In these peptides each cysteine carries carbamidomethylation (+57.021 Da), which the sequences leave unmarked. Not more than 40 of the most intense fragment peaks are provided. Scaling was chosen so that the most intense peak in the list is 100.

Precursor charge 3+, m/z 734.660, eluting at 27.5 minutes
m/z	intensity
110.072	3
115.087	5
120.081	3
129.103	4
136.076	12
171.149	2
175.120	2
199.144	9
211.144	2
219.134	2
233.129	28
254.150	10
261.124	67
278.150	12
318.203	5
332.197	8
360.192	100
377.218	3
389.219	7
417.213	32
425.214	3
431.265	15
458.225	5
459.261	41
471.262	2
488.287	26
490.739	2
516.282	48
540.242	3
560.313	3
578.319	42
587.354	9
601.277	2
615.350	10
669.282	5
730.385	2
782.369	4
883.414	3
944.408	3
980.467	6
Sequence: TQSHFVDEYDPTIEDSYR (90%)
Modifications: none
Monoisotopic mass: 2200.9549 Da
Matched intensity: 9%
Bonds covered: 9 of 17
From protein: Ras-like protein 2 (RAS2, P01120)
Location: 31-48
Organism: Saccharomyces cerevisiae
Precursor neutral mass: 2200.958 Da
Peptide ends: one end was not made by the enzyme
Ion assignments:
175.120  y1+
425.214  y3+
540.242  y4+
669.282  y5+
782.369  y6+
883.414  y7+
980.467  y8+
490.739  y8++
601.277  b5+
944.408  b8+
110.072  imm. H
120.081  imm. F
136.076  imm. Y

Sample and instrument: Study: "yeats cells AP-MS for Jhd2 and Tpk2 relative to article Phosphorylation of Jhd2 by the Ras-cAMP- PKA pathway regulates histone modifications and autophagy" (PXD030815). The analysed material came from Saccharomyces cerevisiae. The study asks how glucose availability, via the Ras-cAMP-PKA pathway, regulates histone H3K4 trimethylation through phosphorylation of the demethylase Jhd2 by the PKA subunit Tpk2. Affinity purification-mass spectrometry of tagged Jhd2 and Tpk2 from yeast was used to find interacting proteins and to map Jhd2 phosphorylation sites (S321, S340). Recorded for this sample: material: affinity-purified protein complexes from cell lysate; medium: YPD rich medium; time: grown to OD600 1.0; extract: anti-FLAG or IgG bead affinity purification, on-bead trypsin digest. Protein digestion was performed with trypsin. Recorded with HCD fragmentation (instrument: Q Exactive HF).